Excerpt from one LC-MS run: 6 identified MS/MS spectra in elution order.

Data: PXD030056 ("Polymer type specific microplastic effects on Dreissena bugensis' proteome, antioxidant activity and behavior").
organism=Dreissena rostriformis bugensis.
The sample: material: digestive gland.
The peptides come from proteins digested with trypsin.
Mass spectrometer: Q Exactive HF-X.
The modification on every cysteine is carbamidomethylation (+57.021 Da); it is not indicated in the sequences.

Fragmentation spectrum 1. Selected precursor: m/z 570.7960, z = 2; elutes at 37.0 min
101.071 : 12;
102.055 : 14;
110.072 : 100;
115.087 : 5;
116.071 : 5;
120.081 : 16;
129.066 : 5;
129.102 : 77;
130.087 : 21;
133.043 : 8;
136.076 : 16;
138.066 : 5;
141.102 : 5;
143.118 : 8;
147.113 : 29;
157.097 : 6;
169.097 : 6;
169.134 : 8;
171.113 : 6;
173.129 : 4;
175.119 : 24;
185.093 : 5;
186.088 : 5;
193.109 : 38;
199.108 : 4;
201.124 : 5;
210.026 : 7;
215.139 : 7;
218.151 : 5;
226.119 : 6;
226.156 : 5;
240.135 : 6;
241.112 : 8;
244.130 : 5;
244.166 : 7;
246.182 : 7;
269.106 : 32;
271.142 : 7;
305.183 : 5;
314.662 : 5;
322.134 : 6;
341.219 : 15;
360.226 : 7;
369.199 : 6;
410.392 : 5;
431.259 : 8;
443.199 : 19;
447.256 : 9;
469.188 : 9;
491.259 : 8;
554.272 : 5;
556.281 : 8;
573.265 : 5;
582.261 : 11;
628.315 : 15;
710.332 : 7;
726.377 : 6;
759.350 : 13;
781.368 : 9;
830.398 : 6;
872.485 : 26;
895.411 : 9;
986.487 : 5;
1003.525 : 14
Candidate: HMAEIQANVK
Probability: 99%
PTMs: none
Measured neutral mass: 1139.577 Da
Ion assignments:
101.071 : 12 imm. Q;
102.055 : 14 imm. E;
110.072 : 100 imm. H;
115.087 : 5 ?;
116.071 : 5 ?;
120.081 : 16 ?;
129.066 : 5 ?;
129.102 : 77 y1-H2O;
130.087 : 21 y1-NH3;
133.043 : 8 ?;
136.076 : 16 ?;
138.066 : 5 ?;
141.102 : 5 ?;
143.118 : 8 ?;
147.113 : 29 y1;
157.097 : 6 ?;
169.097 : 6 ?;
169.134 : 8 ?;
171.113 : 6 ?;
173.129 : 4 ?;
175.119 : 24 ?;
185.093 : 5 ?;
186.088 : 5 ?;
193.109 : 38 ?;
199.108 : 4 ?;
201.124 : 5 ?;
210.026 : 7 ?;
215.139 : 7 ?;
218.151 : 5 ?;
226.119 : 6 ?;
226.156 : 5 ?;
240.135 : 6 ?;
241.112 : 8 a2;
244.130 : 5 ?;
244.166 : 7 ?;
246.182 : 7 y2;
269.106 : 32 b2;
271.142 : 7 ?;
305.183 : 5 ?;
314.662 : 5 ?;
322.134 : 6 b3-H2O;
341.219 : 15 ?;
360.226 : 7 y3;
369.199 : 6 ?;
410.392 : 5 ?;
431.259 : 8 y4;
443.199 : 19 ?;
447.256 : 9 ?;
469.188 : 9 b4;
491.259 : 8 ?;
554.272 : 5 ?;
556.281 : 8 ?;
573.265 : 5 ?;
582.261 : 11 ?;
628.315 : 15 ?;
710.332 : 7 b6;
726.377 : 6 ?;
759.350 : 13 ?;
781.368 : 9 b7;
830.398 : 6 ?;
872.485 : 26 y8;
895.411 : 9 b8;
986.487 : 5 ?;
1003.525 : 14 y9

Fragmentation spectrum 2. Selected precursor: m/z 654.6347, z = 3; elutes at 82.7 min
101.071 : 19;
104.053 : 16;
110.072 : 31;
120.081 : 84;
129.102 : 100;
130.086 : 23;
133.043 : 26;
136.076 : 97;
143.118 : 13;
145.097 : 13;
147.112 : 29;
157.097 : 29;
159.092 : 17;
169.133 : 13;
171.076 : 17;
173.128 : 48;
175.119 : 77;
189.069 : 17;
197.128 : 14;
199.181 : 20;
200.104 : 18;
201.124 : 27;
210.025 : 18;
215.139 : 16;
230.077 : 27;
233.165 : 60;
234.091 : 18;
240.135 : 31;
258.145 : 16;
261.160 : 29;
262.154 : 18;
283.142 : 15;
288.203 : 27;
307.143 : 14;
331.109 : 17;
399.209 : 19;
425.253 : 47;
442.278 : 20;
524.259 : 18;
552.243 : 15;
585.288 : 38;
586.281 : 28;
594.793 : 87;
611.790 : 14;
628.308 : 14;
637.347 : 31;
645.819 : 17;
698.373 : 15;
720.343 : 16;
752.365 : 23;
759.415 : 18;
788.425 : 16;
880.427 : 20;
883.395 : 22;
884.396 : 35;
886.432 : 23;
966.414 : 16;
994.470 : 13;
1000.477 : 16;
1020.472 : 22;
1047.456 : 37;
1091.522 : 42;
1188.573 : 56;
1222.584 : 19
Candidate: GVTAGGCGNPPNQDLYWR
Probability: 99%
PTMs: only the fixed ones
Measured neutral mass: 1960.882 Da
Ion assignments:
101.071 : 19 imm. Q;
104.053 : 16 ?;
110.072 : 31 ?;
120.081 : 84 ?;
129.102 : 100 a2;
130.086 : 23 ?;
133.043 : 26 imm. C(cam);
136.076 : 97 imm. Y;
143.118 : 13 ?;
145.097 : 13 ?;
147.112 : 29 ?;
157.097 : 29 b2;
159.092 : 17 imm. W;
169.133 : 13 ?;
171.076 : 17 ?;
173.128 : 48 ?;
175.119 : 77 y1;
189.069 : 17 ?;
197.128 : 14 ?;
199.181 : 20 ?;
200.104 : 18 ?;
201.124 : 27 ?;
210.025 : 18 ?;
215.139 : 16 ?;
230.077 : 27 ?;
233.165 : 60 ?;
234.091 : 18 ?;
240.135 : 31 b3-H2O;
258.145 : 16 b3;
261.160 : 29 ?;
262.154 : 18 ?;
283.142 : 15 ?;
288.203 : 27 ?;
307.143 : 14 ?;
331.109 : 17 ?;
399.209 : 19 ?;
425.253 : 47 ?;
442.278 : 20 ?;
524.259 : 18 y3;
552.243 : 15 PPNQD internal;
585.288 : 38 ?;
586.281 : 28 y9-NH3^2+;
594.793 : 87 y9^2+;
611.790 : 14 ?;
628.308 : 14 ?;
637.347 : 31 y4;
645.819 : 17 ?;
698.373 : 15 ?;
720.343 : 16 ?;
752.365 : 23 y5;
759.415 : 18 ?;
788.425 : 16 ?;
880.427 : 20 y6;
883.395 : 22 ?;
884.396 : 35 ?;
886.432 : 23 ?;
966.414 : 16 ?;
994.470 : 13 y7;
1000.477 : 16 ?;
1020.472 : 22 ?;
1047.456 : 37 ?;
1091.522 : 42 y8;
1188.573 : 56 y9;
1222.584 : 19 ?

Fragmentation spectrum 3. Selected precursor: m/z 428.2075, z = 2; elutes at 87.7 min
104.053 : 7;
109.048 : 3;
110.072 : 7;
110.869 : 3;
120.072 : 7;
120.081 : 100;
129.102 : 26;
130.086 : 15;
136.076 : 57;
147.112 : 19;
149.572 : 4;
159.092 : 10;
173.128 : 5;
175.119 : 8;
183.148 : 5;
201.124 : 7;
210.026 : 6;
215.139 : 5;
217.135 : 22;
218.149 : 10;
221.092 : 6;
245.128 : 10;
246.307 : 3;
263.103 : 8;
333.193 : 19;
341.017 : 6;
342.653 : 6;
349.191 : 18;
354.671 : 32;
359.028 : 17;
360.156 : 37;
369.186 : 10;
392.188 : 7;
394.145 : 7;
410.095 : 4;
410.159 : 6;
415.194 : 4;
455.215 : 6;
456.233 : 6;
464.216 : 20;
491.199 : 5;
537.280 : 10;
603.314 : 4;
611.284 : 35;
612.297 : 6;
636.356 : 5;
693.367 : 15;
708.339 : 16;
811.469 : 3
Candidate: FPFDMAK
Probability: 99%
PTMs: none
Measured neutral mass: 854.400 Da
Ion assignments:
104.053 : 7 imm. M;
109.048 : 3 ?;
110.072 : 7 ?;
110.869 : 3 ?;
120.072 : 7 ?;
120.081 : 100 imm. F;
129.102 : 26 y1-H2O;
130.086 : 15 y1-NH3;
136.076 : 57 ?;
147.112 : 19 y1;
149.572 : 4 ?;
159.092 : 10 ?;
173.128 : 5 ?;
175.119 : 8 ?;
183.148 : 5 ?;
201.124 : 7 y2-NH3;
210.026 : 6 ?;
215.139 : 5 ?;
217.135 : 22 a2;
218.149 : 10 y2;
221.092 : 6 ?;
245.128 : 10 b2;
246.307 : 3 ?;
263.103 : 8 FD internal;
333.193 : 19 ?;
341.017 : 6 ?;
342.653 : 6 ?;
349.191 : 18 y3;
354.671 : 32 y6^2+;
359.028 : 17 ?;
360.156 : 37 PFD internal;
369.186 : 10 ?;
392.188 : 7 ?;
394.145 : 7 FDM internal;
410.095 : 4 ?;
410.159 : 6 ?;
415.194 : 4 ?;
455.215 : 6 ?;
456.233 : 6 ?;
464.216 : 20 y4;
491.199 : 5 PFDM internal;
537.280 : 10 ?;
603.314 : 4 ?;
611.284 : 35 y5;
612.297 : 6 ?;
636.356 : 5 ?;
693.367 : 15 ?;
708.339 : 16 y6;
811.469 : 3 ?

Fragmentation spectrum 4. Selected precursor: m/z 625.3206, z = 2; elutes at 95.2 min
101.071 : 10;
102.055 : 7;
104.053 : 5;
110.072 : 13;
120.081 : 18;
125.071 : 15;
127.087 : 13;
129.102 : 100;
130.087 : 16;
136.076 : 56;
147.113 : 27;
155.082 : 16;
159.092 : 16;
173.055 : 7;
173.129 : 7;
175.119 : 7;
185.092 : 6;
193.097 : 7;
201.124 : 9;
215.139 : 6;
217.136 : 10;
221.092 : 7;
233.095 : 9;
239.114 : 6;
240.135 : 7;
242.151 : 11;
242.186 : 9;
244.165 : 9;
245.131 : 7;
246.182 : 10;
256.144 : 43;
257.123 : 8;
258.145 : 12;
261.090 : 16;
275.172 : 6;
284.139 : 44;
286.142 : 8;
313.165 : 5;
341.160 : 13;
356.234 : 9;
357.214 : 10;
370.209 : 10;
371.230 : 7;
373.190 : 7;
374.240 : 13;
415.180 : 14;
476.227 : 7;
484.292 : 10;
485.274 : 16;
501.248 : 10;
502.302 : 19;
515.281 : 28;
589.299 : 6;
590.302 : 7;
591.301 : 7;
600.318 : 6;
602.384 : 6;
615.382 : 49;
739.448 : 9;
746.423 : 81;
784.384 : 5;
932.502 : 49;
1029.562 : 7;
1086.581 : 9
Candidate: YGPWMIQQVK
Probability: 99%
PTMs: none
Measured neutral mass: 1248.627 Da
Ion assignments:
101.071 : 10 imm. Q;
102.055 : 7 ?;
104.053 : 5 imm. M;
110.072 : 13 ?;
120.081 : 18 ?;
125.071 : 15 ?;
127.087 : 13 GP-CO internal;
129.102 : 100 y1-H2O;
130.087 : 16 y1-NH3;
136.076 : 56 imm. Y;
147.113 : 27 y1;
155.082 : 16 GP internal;
159.092 : 16 imm. W;
173.055 : 7 ?;
173.129 : 7 ?;
175.119 : 7 ?;
185.092 : 6 ?;
193.097 : 7 a2;
201.124 : 9 ?;
215.139 : 6 ?;
217.136 : 10 MI-CO internal;
221.092 : 7 b2;
233.095 : 9 ?;
239.114 : 6 ?;
240.135 : 7 ?;
242.151 : 11 IQ internal;
242.186 : 9 ?;
244.165 : 9 ?;
245.131 : 7 MI internal;
246.182 : 10 y2;
256.144 : 43 PW-CO internal;
257.123 : 8 QQ internal;
258.145 : 12 ?;
261.090 : 16 ?;
275.172 : 6 ?;
284.139 : 44 PW internal;
286.142 : 8 ?;
313.165 : 5 ?;
341.160 : 13 GPW internal;
356.234 : 9 ?;
357.214 : 10 y3-NH3;
370.209 : 10 IQQ internal;
371.230 : 7 ?;
373.190 : 7 MIQ internal;
374.240 : 13 y3;
415.180 : 14 PWM internal;
476.227 : 7 ?;
484.292 : 10 ?;
485.274 : 16 y4-NH3;
501.248 : 10 MIQQ internal;
502.302 : 19 y4;
515.281 : 28 y8^2+;
589.299 : 6 ?;
590.302 : 7 ?;
591.301 : 7 ?;
600.318 : 6 ?;
602.384 : 6 ?;
615.382 : 49 y5;
739.448 : 9 ?;
746.423 : 81 y6;
784.384 : 5 PWMIQQ internal;
932.502 : 49 y7;
1029.562 : 7 y8;
1086.581 : 9 y9

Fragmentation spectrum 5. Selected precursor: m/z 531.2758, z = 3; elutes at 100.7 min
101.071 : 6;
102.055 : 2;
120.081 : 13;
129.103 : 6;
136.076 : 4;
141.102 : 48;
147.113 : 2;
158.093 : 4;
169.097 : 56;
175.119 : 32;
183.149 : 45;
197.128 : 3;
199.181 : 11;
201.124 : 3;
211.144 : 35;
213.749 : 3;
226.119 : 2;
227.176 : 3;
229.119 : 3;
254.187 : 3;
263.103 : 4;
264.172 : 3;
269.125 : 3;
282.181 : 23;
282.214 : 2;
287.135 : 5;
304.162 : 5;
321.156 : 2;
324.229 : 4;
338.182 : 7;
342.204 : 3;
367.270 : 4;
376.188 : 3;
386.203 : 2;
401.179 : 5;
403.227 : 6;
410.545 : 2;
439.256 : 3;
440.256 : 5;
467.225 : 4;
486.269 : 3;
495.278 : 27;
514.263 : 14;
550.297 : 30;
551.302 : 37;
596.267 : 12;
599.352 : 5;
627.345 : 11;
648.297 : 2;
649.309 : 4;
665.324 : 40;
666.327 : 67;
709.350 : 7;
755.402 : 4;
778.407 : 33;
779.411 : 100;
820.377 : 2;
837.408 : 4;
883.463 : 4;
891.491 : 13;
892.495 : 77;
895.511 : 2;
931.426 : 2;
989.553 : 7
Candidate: ERDLIQQIEEYR
Probability: 90%
PTMs: none
Measured neutral mass: 1590.806 Da
Ion assignments:
101.071 : 6 imm. Q;
102.055 : 2 a1;
120.081 : 13 ?;
129.103 : 6 ?;
136.076 : 4 imm. Y;
141.102 : 48 ?;
147.113 : 2 ?;
158.093 : 4 y1-NH3;
169.097 : 56 ?;
175.119 : 32 y1;
183.149 : 45 ?;
197.128 : 3 ?;
199.181 : 11 ?;
201.124 : 3 ?;
211.144 : 35 ?;
213.749 : 3 ?;
226.119 : 2 ?;
227.176 : 3 ?;
229.119 : 3 ?;
254.187 : 3 ?;
263.103 : 4 ?;
264.172 : 3 ?;
269.125 : 3 b2-NH3;
282.181 : 23 ?;
282.214 : 2 ?;
287.135 : 5 ?;
304.162 : 5 ?;
321.156 : 2 y2-NH3;
324.229 : 4 ?;
338.182 : 7 y2;
342.204 : 3 ?;
367.270 : 4 ?;
376.188 : 3 ?;
386.203 : 2 ?;
401.179 : 5 b3;
403.227 : 6 ?;
410.545 : 2 ?;
439.256 : 3 ?;
440.256 : 5 ?;
467.225 : 4 y3;
486.269 : 3 a4;
495.278 : 27 ?;
514.263 : 14 b4;
550.297 : 30 ?;
551.302 : 37 ?;
596.267 : 12 y4;
599.352 : 5 a5;
627.345 : 11 b5;
648.297 : 2 ?;
649.309 : 4 ?;
665.324 : 40 ?;
666.327 : 67 ?;
709.350 : 7 y5;
755.402 : 4 b6;
778.407 : 33 ?;
779.411 : 100 ?;
820.377 : 2 y6-NH3;
837.408 : 4 y6;
883.463 : 4 b7;
891.491 : 13 ?;
892.495 : 77 ?;
895.511 : 2 ?;
931.426 : 2 ?;
989.553 : 7 ?

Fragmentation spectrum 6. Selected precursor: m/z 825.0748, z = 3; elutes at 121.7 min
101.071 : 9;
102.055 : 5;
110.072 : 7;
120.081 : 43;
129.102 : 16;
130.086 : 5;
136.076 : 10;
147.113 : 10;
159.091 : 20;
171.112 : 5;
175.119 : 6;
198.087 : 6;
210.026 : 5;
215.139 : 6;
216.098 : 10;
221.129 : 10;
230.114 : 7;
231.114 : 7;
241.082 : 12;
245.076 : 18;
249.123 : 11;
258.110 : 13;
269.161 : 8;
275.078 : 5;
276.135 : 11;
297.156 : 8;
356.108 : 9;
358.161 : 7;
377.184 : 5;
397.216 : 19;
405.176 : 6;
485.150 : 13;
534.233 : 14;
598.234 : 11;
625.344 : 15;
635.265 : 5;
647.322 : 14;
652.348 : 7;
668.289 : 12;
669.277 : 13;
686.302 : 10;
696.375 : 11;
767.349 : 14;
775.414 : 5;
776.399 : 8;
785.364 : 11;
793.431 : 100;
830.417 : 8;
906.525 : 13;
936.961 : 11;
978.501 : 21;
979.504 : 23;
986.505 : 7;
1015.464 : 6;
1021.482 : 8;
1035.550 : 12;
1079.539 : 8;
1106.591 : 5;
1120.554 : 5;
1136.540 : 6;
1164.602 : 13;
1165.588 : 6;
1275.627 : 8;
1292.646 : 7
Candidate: KEDELAVFTFEEELPAGNGHLK
Probability: 90%
PTMs: none
Measured neutral mass: 2472.203 Da
Ion assignments:
101.071 : 9 ?;
102.055 : 5 imm. E;
110.072 : 7 imm. H;
120.081 : 43 imm. F;
129.102 : 16 y1-H2O;
130.086 : 5 y1-NH3;
136.076 : 10 ?;
147.113 : 10 y1;
159.091 : 20 ?;
171.112 : 5 ?;
175.119 : 6 ?;
198.087 : 6 ?;
210.026 : 5 ?;
215.139 : 6 ?;
216.098 : 10 ?;
221.129 : 10 ?;
230.114 : 7 ?;
231.114 : 7 ?;
241.082 : 12 ?;
245.076 : 18 ?;
249.123 : 11 ?;
258.110 : 13 ?;
269.161 : 8 ?;
275.078 : 5 ?;
276.135 : 11 ?;
297.156 : 8 ?;
356.108 : 9 ?;
358.161 : 7 DEL internal;
377.184 : 5 ?;
397.216 : 19 y8^2+;
405.176 : 6 ?;
485.150 : 13 ?;
534.233 : 14 ?;
598.234 : 11 ?;
625.344 : 15 y6;
635.265 : 5 ?;
647.322 : 14 y12^2+;
652.348 : 7 ?;
668.289 : 12 ?;
669.277 : 13 ?;
686.302 : 10 ?;
696.375 : 11 y7;
767.349 : 14 ?;
775.414 : 5 ?;
776.399 : 8 y8-NH3;
785.364 : 11 ?;
793.431 : 100 y8;
830.417 : 8 ?;
906.525 : 13 y9;
936.961 : 11 ?;
978.501 : 21 ?;
979.504 : 23 ?;
986.505 : 7 y18^2+;
1015.464 : 6 ?;
1021.482 : 8 ?;
1035.550 : 12 y10;
1079.539 : 8 ?;
1106.591 : 5 ?;
1120.554 : 5 ?;
1136.540 : 6 ?;
1164.602 : 13 y11;
1165.588 : 6 ?;
1275.627 : 8 y12-H2O;
1292.646 : 7 ?